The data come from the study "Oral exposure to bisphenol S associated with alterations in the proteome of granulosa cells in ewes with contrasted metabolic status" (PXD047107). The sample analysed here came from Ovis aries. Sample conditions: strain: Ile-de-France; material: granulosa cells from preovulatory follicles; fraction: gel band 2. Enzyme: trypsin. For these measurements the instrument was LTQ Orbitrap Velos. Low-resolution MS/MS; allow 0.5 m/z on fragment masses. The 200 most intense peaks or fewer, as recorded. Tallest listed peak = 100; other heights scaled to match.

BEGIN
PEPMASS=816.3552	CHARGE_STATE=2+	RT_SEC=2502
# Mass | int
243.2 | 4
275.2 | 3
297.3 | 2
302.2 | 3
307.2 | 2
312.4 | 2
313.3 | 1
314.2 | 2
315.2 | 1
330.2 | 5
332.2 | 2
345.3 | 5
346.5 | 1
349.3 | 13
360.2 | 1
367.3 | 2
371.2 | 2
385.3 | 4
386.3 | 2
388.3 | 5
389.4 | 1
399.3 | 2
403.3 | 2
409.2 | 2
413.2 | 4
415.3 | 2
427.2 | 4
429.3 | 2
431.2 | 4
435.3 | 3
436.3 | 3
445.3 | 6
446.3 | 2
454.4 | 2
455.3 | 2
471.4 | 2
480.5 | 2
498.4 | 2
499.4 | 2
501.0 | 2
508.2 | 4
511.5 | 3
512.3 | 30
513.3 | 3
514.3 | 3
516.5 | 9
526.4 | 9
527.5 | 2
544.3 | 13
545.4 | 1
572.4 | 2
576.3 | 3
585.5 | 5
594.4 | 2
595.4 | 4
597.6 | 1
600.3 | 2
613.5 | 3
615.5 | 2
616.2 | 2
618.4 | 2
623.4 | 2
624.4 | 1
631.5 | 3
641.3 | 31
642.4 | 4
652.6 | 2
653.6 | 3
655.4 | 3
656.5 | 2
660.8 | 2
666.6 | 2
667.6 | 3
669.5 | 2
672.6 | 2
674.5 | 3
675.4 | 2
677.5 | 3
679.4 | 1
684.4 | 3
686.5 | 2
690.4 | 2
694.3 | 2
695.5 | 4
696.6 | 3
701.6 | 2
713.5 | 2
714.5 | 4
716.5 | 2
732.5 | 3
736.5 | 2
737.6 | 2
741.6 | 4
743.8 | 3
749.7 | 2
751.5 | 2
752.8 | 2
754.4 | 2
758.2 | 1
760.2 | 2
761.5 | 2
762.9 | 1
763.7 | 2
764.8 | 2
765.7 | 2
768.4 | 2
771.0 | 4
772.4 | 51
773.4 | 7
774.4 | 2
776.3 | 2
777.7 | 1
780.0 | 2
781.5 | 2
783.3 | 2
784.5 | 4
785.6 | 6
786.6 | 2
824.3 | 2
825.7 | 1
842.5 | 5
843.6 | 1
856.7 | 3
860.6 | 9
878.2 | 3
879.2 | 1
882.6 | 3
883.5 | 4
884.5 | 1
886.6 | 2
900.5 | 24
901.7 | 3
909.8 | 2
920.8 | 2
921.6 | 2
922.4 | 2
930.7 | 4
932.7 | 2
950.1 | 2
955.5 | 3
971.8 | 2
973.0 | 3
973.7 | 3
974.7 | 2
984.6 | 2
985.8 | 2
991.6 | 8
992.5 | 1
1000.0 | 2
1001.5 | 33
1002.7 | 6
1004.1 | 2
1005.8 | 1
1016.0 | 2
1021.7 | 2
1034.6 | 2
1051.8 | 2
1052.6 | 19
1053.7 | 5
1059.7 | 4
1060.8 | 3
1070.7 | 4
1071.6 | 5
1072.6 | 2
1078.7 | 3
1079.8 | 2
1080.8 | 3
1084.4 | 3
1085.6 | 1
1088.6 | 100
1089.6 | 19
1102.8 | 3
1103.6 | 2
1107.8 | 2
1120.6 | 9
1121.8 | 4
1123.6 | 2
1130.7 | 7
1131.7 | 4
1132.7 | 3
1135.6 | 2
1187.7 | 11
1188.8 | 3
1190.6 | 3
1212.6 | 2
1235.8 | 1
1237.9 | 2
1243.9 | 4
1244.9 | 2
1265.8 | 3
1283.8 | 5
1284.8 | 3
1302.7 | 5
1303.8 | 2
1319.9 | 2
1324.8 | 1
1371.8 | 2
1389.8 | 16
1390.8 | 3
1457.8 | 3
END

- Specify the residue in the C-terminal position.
  Arginine, symbol R.

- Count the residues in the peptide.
  13 residues.

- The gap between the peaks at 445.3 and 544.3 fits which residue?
  Difference 99.0, in line with valine (V) (residue mass 99.1).

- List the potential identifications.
  LESDVSTQMEYC(+71.04)R (fairly confident, 90%)

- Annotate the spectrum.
  1088.6 [y8+], 772.4 [y5+], 1001.5 [y7+], 641.3 [y4+], 512.3 [y3+], 900.5 [y6+], 1089.6 [y8+ isotope], 1389.8 [y11+], 349.3 [y2+], 544.3 [b5+], 1187.7 [y9+], 860.6 [b8+], 516.5 [a5+], 1120.6 [b10+], 526.4 [b5-H2O+], 991.6 [b9+], 773.4 [y5+ isotope], 1002.7 [y7+ isotope], 445.3 [b4+], 1302.7 [y10+], 842.5 [b8-H2O+], 330.2 [b3+], 1071.6 [y8-NH3+], 642.4 [y4+ isotope], 427.2 [b4-H2O+], 714.5 [b7-H2O+], 901.7 [y6+ isotope], 1457.8 [b12+], 732.5 [b7+], 513.3 [y3+ isotope], 613.5 [b6-H2O+], 1390.8 [y11+ isotope], 302.2 [a3+], 882.6 [y6-H2O+], 1188.8 [y9+ isotope], 631.5 [b6+], 754.4 [y5-H2O+], 1072.6 [y8-NH3+ isotope], 527.5 [b5-H2O+ isotope], 1303.8 [y10+ isotope], 446.3 [b4+ isotope], 545.4 [b5+ isotope], 992.5 [b9+ isotope], 843.6 [b8-H2O+ isotope]

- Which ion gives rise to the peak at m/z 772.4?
  The signal at m/z 772.4 is annotated y5+: the last 5 residues (MEYCR), charge 1+.